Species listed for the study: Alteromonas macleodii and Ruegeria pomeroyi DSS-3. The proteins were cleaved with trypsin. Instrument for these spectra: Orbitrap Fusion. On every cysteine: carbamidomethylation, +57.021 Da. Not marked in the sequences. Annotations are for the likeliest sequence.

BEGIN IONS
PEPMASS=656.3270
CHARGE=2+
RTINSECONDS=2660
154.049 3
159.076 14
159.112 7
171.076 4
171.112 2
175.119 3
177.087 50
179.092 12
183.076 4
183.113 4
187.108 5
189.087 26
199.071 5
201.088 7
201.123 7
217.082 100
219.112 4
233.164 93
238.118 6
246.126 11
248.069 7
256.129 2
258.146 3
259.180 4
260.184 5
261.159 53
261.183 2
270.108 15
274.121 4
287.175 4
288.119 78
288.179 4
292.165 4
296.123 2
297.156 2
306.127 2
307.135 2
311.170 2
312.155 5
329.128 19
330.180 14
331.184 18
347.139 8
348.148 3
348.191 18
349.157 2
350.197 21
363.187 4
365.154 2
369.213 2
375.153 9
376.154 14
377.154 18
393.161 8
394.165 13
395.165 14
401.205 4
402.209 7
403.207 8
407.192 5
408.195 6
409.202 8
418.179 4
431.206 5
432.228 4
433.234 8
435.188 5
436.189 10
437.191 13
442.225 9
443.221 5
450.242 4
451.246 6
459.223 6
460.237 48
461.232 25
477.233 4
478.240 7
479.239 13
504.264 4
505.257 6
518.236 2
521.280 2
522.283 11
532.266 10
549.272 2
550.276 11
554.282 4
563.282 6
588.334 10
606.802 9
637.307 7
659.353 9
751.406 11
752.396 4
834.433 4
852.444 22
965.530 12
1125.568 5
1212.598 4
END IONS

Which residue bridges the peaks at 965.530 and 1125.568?
A difference of 160.038 is observed; it matches cysteine (C) with carbamidomethylation, residue mass 160.031.

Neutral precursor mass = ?
The expression (m/z − 1.00728) × 2 evaluates to 1310.639 Da.

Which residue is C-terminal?
The residue is lysine (K).

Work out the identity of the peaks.
y3 = 363.19 | y4 = 460.24 | y5 = 588.33 | y6 = 751.41 | y8 = 965.53 | y9 = 1125.57 | y9++ = 563.28 | y10 = 1212.60 | y10++ = 606.80 | b2 = 187.11 | b3 = 347.14 | b7 = 852.44 | y2-H2O = 258.15 | y4-H2O = 442.23 | y4-NH3 = 443.22 | y9-H2O++ = 554.28 | b3-H2O = 329.13 | b7-H2O = 834.43 | a2 = 159.11

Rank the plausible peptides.
#1 VSCLTYKPSEK - 90%

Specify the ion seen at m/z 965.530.
The m/z 965.530 peak is y8, meaning the last 8 residues (LTYKPSEK), charge 1+.

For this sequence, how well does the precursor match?
Theory gives m/z 656.3343; the error is then -11.1 ppm.

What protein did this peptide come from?
Acetolactate synthase (ilvB, Q3V7J4, Ruegeria pomeroyi), residues 360 to 370.